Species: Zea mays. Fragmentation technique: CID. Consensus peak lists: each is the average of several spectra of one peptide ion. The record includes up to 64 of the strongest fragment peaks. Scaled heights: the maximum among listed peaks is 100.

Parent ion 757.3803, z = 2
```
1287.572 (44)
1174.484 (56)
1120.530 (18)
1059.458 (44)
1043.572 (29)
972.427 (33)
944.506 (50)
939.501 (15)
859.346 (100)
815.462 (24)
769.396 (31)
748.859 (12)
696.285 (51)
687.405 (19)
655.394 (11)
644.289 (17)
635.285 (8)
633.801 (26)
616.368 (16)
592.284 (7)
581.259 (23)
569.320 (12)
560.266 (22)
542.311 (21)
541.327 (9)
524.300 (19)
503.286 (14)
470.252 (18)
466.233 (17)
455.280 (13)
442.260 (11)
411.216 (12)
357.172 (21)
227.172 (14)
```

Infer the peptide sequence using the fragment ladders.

The precursor ion at m/z 757.3803 carries charge 2+, so its neutral mass is 1512.746 Da.

Beginning at water plus a proton (19.018), read the y ions from the C-terminus:
y ion 466.233: +447.215 = an open gap
y ion 581.259: +115.026 = D
y ion 696.285: +115.026 = D
y ion 859.346: +163.061 = Y
y ion 972.427: +113.081 = L/I
y ion 1059.458: +87.031 = S
y ion 1174.484: +115.026 = D
y ion 1287.572: +113.088 = L/I
Whole peptide (MH+) minus the last y ion: 226.18 = tentatively L/I + L/I

Starting from a proton (1.007), the b series reads from the N-terminus:
b2 227.172: +226.165 = tentatively L/I + L/I
b4 455.280: +228.108 = a mass that would fit D + L/I, or E + V, or M + P
b5 542.311: +87.031 = S
b6 655.394: +113.083 = L/I

Putting the steps together: [226.165]LDSLYDD[447.215]. This is not a full sequence. Any L could be I.

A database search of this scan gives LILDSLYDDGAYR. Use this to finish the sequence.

- LI: calculated 226.168, observed 226.165
- GAYR: calculated 447.223, observed 447.215
Peptide mass: 1512.746 Da (calculated).

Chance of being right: 0.99
Ions assigned: 227.172 (b2), 455.280 (b4), 466.233 (y4), 524.300 (b5-H2O), 542.311 (b5), 581.259 (y5), 635.285 (y11-H2O^2+), 644.289 (y11^2+), 655.394 (b6), 696.285 (y6), 748.859 (parent-NH3^2+), 859.346 (y7), 972.427 (y8), 1059.458 (y9), 1174.484 (y10), 1287.572 (y11)